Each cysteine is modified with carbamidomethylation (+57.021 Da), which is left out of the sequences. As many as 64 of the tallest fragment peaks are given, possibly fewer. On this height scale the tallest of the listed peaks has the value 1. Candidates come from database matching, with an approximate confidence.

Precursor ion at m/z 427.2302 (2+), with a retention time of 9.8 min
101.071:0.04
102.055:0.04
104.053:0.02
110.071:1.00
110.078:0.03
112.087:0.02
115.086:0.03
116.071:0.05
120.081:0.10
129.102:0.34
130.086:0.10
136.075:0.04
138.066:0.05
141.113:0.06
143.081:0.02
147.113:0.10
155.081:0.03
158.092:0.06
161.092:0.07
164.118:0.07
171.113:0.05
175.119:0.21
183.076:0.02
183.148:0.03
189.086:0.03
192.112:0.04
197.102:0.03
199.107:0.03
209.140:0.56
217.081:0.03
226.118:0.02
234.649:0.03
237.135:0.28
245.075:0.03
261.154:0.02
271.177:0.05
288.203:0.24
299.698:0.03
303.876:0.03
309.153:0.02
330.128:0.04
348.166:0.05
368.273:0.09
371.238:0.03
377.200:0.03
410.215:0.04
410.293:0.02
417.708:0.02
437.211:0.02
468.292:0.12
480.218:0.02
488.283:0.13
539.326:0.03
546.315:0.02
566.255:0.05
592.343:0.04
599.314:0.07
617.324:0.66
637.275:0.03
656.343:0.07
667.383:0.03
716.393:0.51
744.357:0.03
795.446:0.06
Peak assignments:
m/z 110.071: Imm-H
m/z 617.324: y5+
m/z 209.140: a2+
m/z 716.393: y6+
m/z 237.135: b2+
m/z 288.203: y2+
m/z 175.119: y1+
m/z 488.283: y4+
m/z 599.314: y5-H2O+
m/z 158.092: y1-NH3+
m/z 348.166: b3-H2O+
m/z 566.255: b5+
m/z 271.177: y2-NH3+
m/z 102.055: Imm-E
m/z 330.128: int(EAE)
m/z 112.087: Imm-R-NH3
m/z 437.211: b4+
Leading candidate: HVEAELR
Probability correct: 99%
Runners-up: -
Modified residues: none
Theoretical neutral mass: 852.4454 Da
Backbone bonds with an ion: 6 of 6
Protein's organism: Homo sapiens
Stretches of unproven order: none

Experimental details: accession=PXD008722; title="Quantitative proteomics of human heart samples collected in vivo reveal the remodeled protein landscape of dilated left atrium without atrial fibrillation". Sample: Homo sapiens. Recorded for this sample: material: right atrium biopsy; clinical group: mitral valve regurgitation; fraction: 7. Digestion: trypsin. These are HCD spectra acquired on Q Exactive.